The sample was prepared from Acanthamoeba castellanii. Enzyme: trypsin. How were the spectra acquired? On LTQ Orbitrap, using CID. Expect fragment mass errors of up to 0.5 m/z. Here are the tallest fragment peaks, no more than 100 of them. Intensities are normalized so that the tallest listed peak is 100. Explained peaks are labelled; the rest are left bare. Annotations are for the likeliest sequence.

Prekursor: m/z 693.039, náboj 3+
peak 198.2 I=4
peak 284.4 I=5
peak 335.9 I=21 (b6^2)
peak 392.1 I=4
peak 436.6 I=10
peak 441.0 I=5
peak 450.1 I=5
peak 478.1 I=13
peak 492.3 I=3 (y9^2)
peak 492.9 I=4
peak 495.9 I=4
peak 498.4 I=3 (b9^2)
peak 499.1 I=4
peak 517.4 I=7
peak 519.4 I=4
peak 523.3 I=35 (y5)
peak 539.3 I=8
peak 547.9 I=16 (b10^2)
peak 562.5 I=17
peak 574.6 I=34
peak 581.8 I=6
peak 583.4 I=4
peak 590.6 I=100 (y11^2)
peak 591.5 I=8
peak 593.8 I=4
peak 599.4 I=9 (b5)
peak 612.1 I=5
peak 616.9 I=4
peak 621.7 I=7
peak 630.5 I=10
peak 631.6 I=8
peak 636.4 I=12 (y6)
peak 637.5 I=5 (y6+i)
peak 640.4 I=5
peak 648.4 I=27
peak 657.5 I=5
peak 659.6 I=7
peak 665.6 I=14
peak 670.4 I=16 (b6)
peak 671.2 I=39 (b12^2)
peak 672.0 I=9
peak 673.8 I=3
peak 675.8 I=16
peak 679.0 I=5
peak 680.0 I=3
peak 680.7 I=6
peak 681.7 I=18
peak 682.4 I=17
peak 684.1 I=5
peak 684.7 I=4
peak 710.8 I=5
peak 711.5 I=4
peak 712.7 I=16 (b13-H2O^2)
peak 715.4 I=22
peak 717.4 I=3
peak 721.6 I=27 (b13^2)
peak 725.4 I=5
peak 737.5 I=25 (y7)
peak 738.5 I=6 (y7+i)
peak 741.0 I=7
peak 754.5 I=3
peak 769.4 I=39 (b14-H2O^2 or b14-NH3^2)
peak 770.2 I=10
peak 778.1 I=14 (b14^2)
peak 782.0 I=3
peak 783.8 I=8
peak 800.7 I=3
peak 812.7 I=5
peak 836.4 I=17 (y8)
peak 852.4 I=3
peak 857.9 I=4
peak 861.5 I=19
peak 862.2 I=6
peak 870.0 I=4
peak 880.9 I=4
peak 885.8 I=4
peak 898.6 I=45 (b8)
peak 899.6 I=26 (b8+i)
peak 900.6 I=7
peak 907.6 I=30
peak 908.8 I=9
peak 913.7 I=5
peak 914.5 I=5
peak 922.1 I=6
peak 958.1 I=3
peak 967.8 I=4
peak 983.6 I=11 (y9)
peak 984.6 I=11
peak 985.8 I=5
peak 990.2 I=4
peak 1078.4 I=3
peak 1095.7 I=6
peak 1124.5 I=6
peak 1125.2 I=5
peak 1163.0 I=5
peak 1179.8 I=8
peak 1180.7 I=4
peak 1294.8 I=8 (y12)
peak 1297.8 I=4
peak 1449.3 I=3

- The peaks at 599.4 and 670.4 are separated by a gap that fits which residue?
  A residue mass of 71.0, that of alanine (A), matches the observed gap of 71.0.

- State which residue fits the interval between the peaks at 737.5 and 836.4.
  The peaks are 98.9 apart, matching valine (V) with residue mass 99.1.

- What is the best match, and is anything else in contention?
  RVPVFALDPVM(ox)VTISSDSK [99%]